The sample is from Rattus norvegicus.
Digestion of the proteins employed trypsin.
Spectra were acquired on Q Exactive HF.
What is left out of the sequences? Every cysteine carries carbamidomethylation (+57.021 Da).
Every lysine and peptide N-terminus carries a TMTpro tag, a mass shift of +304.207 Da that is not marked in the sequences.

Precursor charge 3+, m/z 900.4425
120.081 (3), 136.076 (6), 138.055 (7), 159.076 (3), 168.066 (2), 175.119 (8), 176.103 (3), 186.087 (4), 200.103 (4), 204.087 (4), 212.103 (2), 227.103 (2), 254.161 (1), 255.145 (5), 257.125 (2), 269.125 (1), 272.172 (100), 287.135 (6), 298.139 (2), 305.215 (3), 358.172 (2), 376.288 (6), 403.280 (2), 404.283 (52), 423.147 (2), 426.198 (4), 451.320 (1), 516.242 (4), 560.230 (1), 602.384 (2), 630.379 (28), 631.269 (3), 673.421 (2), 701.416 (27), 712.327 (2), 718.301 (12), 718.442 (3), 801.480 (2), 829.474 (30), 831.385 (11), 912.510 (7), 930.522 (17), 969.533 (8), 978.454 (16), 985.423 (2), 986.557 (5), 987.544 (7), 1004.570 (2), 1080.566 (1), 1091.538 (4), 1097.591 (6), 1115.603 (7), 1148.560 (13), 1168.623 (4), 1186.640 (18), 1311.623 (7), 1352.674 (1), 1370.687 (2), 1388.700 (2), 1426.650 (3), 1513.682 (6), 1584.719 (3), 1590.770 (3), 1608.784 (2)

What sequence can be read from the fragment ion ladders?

At charge 3+, a precursor m/z of 900.4425 gives a neutral mass of 2698.306 Da.

y ladder from the C-terminus, baseline water + proton = 19.018:
y1 175.119: +156.101 = R
y2 272.172: +97.053 = P
y4 516.242: +244.070 = possibly D + E, or M(+15.99) + P (order not shown)
y5 631.269: +115.027 = D
y6 718.301: +87.032 = S
y7 831.385: +113.084 = L/I
y8 978.454: +147.069 = F
y9 1091.538: +113.084 = L/I
y10 1148.560: +57.022 = G
y11 1311.623: +163.063 = Y
y12 1426.650: +115.027 = D
y13 1513.682: +87.032 = S
y14 1584.719: +71.037 = A
Remainder from the last y ion to MH+: 1114.59 = an unassigned stretch

Stepping through the b ions from the N-terminus, beginning from a proton (1.007):
b1 404.283: +403.276 = V with the terminal +304.21
b3 630.379: +226.096 = possibly E + P (order not shown)
b4 701.416: +71.037 = A
b5 829.474: +128.058 = Q
b6 930.522: +101.048 = T
b7 987.544: +57.022 = G
b8 1115.603: +128.059 = Q
b9 1186.640: +71.037 = A
b11 1388.700: +202.060 = possibly A + M, or D + S (order not shown)
b13 1608.784: +220.084 = possibly G + Y (order not shown)

Result: V{226.096}AQTGQASDYGLFLSD{244.070}PR, incomplete where a mass is shown. Each L may be isoleucine.

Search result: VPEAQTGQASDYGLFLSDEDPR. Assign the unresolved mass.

226.096 Da is PE, whose residues add up to 226.095.
244.070 Da is ED, whose residues add up to 244.070.
The whole peptide comes to 2698.305 Da, against 2698.306 measured.

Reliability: 0.99
Assignments: imm F = 120.081; imm Y = 136.076; internal TG = 159.076; y1 = 175.119; internal GQ = 186.087; internal AQ = 200.103; internal PE = 227.103; y2-H2O = 254.161; y2-NH3 = 255.145; internal GQA = 257.125; internal QTG-H2O = 269.125; y2 = 272.172; internal QTG = 287.135; internal PEA = 298.139; whole tag = 305.215; internal AQTG = 358.172; a1 = 376.288; b1 = 404.283; internal PEAQ = 426.198; y4 = 516.242; a3 = 602.384; b3 = 630.379; y5 = 631.269; a4 = 673.421; b4 = 701.416; y6 = 718.301; a5 = 801.480; b5 = 829.474; y7 = 831.385; b6-H2O = 912.510; b6 = 930.522; b7-H2O = 969.533; y8 = 978.454; b7 = 987.544; y9 = 1091.538; b8-H2O = 1097.591; b8 = 1115.603; y10 = 1148.560; b9-H2O = 1168.623; b9 = 1186.640; y11 = 1311.623; b11-H2O = 1370.687; b11 = 1388.700; y12 = 1426.650; y13 = 1513.682; y14 = 1584.719; b13-H2O = 1590.770; b13 = 1608.784